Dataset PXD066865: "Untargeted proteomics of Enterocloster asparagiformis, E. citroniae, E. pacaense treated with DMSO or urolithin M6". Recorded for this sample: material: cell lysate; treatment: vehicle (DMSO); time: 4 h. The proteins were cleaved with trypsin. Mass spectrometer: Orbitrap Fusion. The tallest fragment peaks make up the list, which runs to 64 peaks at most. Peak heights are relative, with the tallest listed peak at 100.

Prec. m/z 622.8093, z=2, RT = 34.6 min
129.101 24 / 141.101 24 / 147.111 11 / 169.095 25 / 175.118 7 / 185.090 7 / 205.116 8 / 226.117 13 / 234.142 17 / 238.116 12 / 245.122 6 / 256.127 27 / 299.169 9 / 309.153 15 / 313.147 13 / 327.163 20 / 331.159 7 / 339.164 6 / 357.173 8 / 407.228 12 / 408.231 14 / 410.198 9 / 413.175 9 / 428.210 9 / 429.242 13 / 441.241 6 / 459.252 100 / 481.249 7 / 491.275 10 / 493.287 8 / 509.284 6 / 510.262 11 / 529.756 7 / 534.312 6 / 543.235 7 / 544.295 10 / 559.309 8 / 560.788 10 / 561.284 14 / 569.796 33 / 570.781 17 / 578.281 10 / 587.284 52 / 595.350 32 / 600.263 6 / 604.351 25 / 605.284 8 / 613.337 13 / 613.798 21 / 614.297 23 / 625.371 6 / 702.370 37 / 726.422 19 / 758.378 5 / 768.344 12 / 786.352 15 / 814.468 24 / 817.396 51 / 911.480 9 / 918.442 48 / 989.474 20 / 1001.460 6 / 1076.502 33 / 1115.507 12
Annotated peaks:
y1+ 147.111
y2+ 234.142
y4+ 459.252
y7+ 702.370
y8+ 817.396
y9+ 918.442
y10+ 989.474
y11+ 1076.502
y12++ 587.284
b2+ 169.095
b3+ 256.127
b4+ 327.163
b5+ 428.210
b6+ 543.235
b9+ 786.352
y1-H2O+ 129.101
y4-H2O+ 441.241
y11-H2O++ 529.756
y12-H2O++ 578.281
b3-H2O+ 238.116
b4-H2O+ 309.153
b5-H2O+ 410.198
b9-H2O+ 768.344
a2+ 141.101
a4+ 299.169
precursor-H2O++ 613.798
int(PS) 185.090
int(PQ) 226.117
int(PQS) 313.147
int(PSAT) 357.173
precursor-H2O++ isotope 614.297
Proposed peptides:
1. APSATN(+0.98)GSVPQSK (near certain)
Mods: deamidation on N6
Chemical formula: C51H85N15O21
Monoisotopic mass: 1243.6044 Da
Mass error: -0.3 ppm
Share of listed intensity explained: 64%
Order not fixed by the main ion series: G7-V9, P10-Q11